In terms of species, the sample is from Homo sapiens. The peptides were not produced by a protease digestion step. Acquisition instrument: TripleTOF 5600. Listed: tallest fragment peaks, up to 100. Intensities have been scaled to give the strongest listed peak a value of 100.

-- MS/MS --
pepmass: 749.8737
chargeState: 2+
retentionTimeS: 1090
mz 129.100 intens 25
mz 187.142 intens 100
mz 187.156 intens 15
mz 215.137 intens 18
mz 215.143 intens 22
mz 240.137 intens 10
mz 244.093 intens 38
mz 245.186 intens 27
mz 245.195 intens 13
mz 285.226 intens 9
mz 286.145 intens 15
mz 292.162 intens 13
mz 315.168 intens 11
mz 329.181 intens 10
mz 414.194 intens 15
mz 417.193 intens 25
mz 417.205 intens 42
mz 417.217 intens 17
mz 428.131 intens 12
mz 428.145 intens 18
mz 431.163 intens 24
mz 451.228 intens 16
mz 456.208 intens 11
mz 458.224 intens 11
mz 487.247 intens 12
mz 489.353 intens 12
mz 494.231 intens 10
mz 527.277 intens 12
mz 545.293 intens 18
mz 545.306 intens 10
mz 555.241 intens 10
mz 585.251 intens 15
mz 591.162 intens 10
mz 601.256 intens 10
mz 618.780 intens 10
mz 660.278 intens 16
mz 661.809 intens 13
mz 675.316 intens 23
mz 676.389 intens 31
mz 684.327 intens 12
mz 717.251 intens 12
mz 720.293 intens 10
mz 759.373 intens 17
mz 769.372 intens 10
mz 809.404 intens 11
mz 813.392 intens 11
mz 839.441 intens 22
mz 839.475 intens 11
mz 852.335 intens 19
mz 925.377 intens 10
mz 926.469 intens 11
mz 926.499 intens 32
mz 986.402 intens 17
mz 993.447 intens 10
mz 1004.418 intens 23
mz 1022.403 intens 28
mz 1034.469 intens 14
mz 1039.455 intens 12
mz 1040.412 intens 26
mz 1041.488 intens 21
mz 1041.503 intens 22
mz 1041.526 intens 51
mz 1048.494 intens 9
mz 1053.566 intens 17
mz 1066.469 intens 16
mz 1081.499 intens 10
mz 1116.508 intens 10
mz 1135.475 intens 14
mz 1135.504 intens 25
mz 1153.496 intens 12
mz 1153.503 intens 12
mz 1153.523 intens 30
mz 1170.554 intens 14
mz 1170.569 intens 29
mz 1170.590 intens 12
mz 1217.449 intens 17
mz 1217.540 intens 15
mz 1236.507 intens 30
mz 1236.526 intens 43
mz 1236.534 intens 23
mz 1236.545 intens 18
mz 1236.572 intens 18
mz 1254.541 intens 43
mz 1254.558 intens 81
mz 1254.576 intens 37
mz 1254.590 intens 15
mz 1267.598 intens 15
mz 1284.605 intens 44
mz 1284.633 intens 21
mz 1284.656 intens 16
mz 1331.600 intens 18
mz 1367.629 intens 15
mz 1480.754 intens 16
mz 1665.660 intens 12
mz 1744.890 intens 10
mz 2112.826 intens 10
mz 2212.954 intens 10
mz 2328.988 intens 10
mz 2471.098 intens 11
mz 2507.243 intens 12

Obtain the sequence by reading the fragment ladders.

The precursor has m/z 749.8737 and charge 2+, which gives a neutral mass of 1497.733 Da.

The y series is read from the C-terminus and starts from water plus a proton (19.018):
y2 245.186: +226.168 = tentatively L/I + L/I
y 676.389: +431.203 = an unassigned stretch
y 839.441: +163.052 = Y
y 926.469: +87.028 = S
y 1041.503: +115.034 = D
y 1170.554: +129.051 = E
y 1284.605: +114.051 = N
Final y -> MH+: 214.14 = maybe L/I + T; order not shown

b series | from N-terminus | start H+ (1.007):
b2 215.137: +214.130 = maybe L/I + T; order not shown
b3 329.181: +114.044 = N
b4 458.224: +129.043 = E
b6 660.278: +202.054 = maybe D + S; order not shown
b 1066.469: +406.191 = an unassigned stretch
b 1153.503: +87.034 = S
b 1254.541: +101.038 = T
b 1367.629: +113.088 = L/I
Between the last b ion and the whole peptide (MH+ - H2O): 113.10 = L/I

Joining the ladders at b 1066.469 and y 676.389: 243.11 = maybe D + K, or G + W; order not shown

These steps get as far as [gap 214.130]NEDSY[gap 243.11]STLL, leaving the gaps open. L stands for leucine or isoleucine, which have the same mass.

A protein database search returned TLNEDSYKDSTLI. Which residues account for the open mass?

214.130: TL, 214.132 by calculation
243.11: KD, 243.122 by calculation
The whole peptide comes to 1497.720 Da, against 1497.733 measured.

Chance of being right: 99%
Explained peaks:
y2 245.19
y6 676.39
y7 839.44
y8 926.47
y9 1041.50
y10 1170.55
y11 1284.61
b2 215.14
b3 329.18
b4 458.22
b6 660.28
b9 1066.47
b10 1153.50
b11 1254.54
b12 1367.63
b12^2 684.33
y10-NH3 1153.52
b5-H2O 555.24
b10-H2O 1135.50
b11-H2O 1236.53
b11-H2O^2 618.78
b12-H2O^2 675.32
a2 187.14